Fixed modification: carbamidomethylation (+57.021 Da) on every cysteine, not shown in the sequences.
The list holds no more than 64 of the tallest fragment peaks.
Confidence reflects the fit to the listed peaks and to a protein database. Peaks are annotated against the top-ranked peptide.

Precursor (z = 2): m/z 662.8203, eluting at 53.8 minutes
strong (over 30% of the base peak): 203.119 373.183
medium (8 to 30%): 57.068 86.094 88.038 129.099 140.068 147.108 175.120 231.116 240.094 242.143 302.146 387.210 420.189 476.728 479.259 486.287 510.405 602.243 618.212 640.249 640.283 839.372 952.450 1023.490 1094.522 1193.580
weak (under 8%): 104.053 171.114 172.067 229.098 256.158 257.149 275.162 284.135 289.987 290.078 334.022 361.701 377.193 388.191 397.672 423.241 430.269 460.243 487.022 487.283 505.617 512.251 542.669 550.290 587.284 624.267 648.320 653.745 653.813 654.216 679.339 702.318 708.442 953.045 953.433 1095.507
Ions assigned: 203.119 = a2, 373.183 = b4, 1094.522 = y10, 86.094 = L/I immonium, 952.450 = y8, 1023.490 = y9, 479.259 = y4, 231.116 = b2, 839.372 = y7, 476.728 = y8++, 1193.580 = y11, 420.189 = y7++, 290.078 = int CE, 653.813 = p-H2O++, 104.053 = M immonium, 550.290 = y5, 171.114 = int VA, 512.251 = y9++, 679.339 = y6
Suggested sequence: MVAAICEAGFQK
Estimated probability: 99%
PTMs: only the fixed ones; Molecular formula: C57H93N15O17S2; Bond coverage: 8 of 11; Stretches of unproven order: G9-K12

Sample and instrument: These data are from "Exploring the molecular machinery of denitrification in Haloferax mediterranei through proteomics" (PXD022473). Organism: Haloferax mediterranei ATCC 33500. The sample: strain: R-4 (ATCC 33500); material: membrane fraction (detergent micelles); genotype: wild type; treatment: anaerobic with 50 mM nitrate (denitrifying); time: 6 days anaerobic incubation; medium: 20% salt water with 0.5% yeast extract; extract: Triton X-100 solubilised membrane proteins; method: reversed-phase peptide LC, positive ESI QTOF, Auto MS/MS. The proteins were cleaved with trypsin. Ions fragmented via CID.